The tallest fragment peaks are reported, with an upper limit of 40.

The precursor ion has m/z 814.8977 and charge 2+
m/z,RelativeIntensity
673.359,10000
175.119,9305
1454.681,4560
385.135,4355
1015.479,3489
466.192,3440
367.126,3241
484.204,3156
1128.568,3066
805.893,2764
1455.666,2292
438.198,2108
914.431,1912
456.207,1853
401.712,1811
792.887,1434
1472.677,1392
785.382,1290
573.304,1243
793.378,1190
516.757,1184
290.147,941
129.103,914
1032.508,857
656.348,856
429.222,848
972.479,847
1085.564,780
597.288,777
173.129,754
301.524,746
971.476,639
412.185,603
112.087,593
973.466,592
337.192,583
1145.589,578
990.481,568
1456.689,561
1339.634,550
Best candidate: (pyro)-QGDTVLTEEQVRDR
Reliability: 90%
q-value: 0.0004 | Taxon: Streptomyces peucetius
Fragment annotation: immonium R-NH3 = 112.087 | y1 = 175.119 | y2 = 290.147 | b4-H2O = 367.126 | b4 = 385.135 | y3-NH3 = 429.222 | a5 = 456.207 | b5-H2O = 466.192 | b5 = 484.204 | y8^2 = 516.757 | y9^2 = 573.304 | b6 = 597.288 | y5-NH3 = 656.348 | y11^2 = 673.359 | parent-H2O^2 = 805.893 | y7-NH3 = 914.431 | y8-NH3 = 1015.479 | y8 = 1032.508 | y9-NH3 = 1128.568 | y9 = 1145.589 | b13 = 1454.681

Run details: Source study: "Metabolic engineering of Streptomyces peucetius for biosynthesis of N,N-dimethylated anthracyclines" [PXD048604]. The sample originates from Streptomyces peucetius subsp. caesius. Protein digestion was performed with trypsin. The instrument was Q Exactive HF, and the fragmentation method was HCD.